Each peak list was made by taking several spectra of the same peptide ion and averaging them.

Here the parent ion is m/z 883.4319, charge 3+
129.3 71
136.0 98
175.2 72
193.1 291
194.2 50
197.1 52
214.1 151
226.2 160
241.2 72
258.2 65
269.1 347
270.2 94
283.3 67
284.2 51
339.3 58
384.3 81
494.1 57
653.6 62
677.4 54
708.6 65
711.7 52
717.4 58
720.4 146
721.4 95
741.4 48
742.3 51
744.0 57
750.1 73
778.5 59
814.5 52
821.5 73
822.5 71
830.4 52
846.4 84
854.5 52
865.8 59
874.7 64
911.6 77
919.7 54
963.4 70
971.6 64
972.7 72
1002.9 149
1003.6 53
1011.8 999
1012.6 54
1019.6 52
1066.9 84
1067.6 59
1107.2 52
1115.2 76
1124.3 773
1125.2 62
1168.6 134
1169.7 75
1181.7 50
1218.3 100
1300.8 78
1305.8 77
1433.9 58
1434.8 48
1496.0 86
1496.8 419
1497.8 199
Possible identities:
  VNSTPQPSFSAVQHGAEGLENSVHR [99%]
PTMs: none; Elemental formula: C112H174N36O39; Theoretical neutral mass: 2647.2739 Da; Explained intensity: 46%
Explained peaks:
175.2: y1
197.1: b2-NH3
214.1: b2
283.3: b3-H2O
384.3: b4-H2O
653.6: y12(2+)
741.4: y6
846.4: y16(2+)
854.5: y7
911.6: y8
919.7: y17(2+)
1002.9: y19-H2O(2+) or y19-NH3(2+)
1011.8: y19(2+)
1066.9: y20-H2O(2+) or b21-H2O(2+)
1124.3: y21(2+)
1168.6: y11
1169.7: y11 isotope
1218.3: y23(2+)
1305.8: y12
1433.9: y13
1434.8: y13 isotope

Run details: The specimen is from Zea mays. Dissociation method: HCD. Fragments were measured at unit resolution, so match them within 0.5 m/z.